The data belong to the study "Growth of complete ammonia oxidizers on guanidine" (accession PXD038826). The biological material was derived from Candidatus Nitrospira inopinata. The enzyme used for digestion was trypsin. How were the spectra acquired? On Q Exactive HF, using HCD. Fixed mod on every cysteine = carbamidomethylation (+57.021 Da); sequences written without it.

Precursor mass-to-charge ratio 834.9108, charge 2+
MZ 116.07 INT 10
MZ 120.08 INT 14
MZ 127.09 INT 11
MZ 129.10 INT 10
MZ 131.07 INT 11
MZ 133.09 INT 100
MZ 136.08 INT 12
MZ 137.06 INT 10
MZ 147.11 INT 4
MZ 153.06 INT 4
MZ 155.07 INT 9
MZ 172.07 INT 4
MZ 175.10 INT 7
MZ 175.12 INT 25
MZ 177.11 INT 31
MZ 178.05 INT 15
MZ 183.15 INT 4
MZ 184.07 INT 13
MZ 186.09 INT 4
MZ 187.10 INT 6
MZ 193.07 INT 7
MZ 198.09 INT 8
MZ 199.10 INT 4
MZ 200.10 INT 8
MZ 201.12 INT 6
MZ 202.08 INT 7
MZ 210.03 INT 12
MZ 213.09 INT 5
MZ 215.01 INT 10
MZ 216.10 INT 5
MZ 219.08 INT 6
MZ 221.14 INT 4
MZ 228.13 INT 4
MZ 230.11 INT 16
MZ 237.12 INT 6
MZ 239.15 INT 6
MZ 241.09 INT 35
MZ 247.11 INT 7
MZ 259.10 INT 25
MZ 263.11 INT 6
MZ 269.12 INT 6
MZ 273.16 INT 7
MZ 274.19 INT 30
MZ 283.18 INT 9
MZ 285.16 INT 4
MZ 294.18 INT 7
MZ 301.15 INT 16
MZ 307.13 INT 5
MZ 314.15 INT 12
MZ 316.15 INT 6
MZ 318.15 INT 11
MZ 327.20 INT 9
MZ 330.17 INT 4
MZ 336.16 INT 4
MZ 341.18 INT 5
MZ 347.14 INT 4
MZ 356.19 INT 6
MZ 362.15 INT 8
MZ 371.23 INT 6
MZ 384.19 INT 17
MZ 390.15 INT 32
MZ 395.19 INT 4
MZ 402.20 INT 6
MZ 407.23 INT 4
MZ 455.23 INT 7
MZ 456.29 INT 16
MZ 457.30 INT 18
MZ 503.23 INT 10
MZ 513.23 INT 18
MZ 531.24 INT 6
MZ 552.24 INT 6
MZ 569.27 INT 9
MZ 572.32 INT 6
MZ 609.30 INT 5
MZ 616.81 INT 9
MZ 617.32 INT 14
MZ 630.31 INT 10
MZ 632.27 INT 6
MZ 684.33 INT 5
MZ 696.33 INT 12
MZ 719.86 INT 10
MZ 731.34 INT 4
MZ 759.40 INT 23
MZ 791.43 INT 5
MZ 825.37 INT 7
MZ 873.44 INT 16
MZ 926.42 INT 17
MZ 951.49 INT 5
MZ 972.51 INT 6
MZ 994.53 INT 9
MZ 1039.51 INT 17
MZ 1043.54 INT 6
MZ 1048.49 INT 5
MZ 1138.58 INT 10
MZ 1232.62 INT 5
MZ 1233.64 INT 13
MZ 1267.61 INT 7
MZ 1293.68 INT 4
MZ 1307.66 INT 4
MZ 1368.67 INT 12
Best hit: (carb)-SAVTEVLTESGYDVR
Match confidence: probable, 90%
Molecular formula: C70H113N19O28
Monoisotopic mass: 1667.8002 Da
Precursor error: +4.1 ppm
Matched intensity: 24%
Organism: Candidatus Nitrospira
Measured neutral mass: 1667.807 Da
Order taken from the database: S1-A2, G11-D13
Identified fragments: 274.19 y2, 175.12 y1, 513.23 b5-H2O, 384.19 b4-H2O, 1039.51 y9, 926.42 y8, 301.15 b3, 184.07 b2-H2O, 136.08 imm Y, 696.33 y6, 1368.67 y12, 1138.58 y10, 630.31 b6, 825.37 y7, 202.08 b2, 273.16 a3, 1267.61 y11, 531.24 b5, 402.20 b4, 609.30 y5, 330.17 VTE internal